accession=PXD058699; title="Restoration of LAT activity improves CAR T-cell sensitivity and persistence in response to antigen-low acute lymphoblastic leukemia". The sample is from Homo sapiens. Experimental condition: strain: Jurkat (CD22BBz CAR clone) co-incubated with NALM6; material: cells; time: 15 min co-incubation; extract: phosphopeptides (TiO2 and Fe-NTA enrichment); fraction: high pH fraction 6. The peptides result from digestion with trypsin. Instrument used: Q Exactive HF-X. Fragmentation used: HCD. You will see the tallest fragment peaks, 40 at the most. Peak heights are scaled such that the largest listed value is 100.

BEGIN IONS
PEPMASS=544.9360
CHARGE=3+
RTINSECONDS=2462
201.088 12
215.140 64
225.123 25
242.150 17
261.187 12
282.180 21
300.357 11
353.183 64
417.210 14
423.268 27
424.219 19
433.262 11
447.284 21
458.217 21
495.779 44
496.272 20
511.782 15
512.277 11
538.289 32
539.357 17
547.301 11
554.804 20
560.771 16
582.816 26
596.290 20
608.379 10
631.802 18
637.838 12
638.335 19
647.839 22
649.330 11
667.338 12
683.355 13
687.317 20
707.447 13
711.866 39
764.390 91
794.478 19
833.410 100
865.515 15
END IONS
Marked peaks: 423.27 is y3; 538.29 is y4; 667.34 is y5; 764.39 is y6; 560.77 is y9++; 596.29 is y10++; 631.80 is y11++; 649.33 is y5-H2O; 833.41 is y7-H3PO4; 417.21 is y7-H3PO4++; 511.78 is y9-H3PO4++; 547.30 is y10-H3PO4++; 582.82 is y11-H3PO4++; 687.32 is y12-NH3++; 225.12 is b2-H2O; 353.18 is b3-H2O; 424.22 is b4-H2O; 215.14 is a2; 512.28 is parent-H3PO4+++; 242.15 is internal-LQ; 261.19 is internal-AGK[Label:2H(4)]
Candidate sequences: {"ELQAAGK[Label:2H(4)]S[Phospho]PEDLER[Label:13C(6)]": "99%"}
Formula: C58[13C]6H104[2H]4N19O28P
Mass error: +3.7 ppm
Share of listed intensity explained: 64%
Bonds covered: 7 of 13
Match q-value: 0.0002
Protein match: Glucose-6-phosphate isomerase (GPI, P06744)
Species: Homo sapiens
Order not shown by the fragments: E1-Q3, G6-S8, L12-R14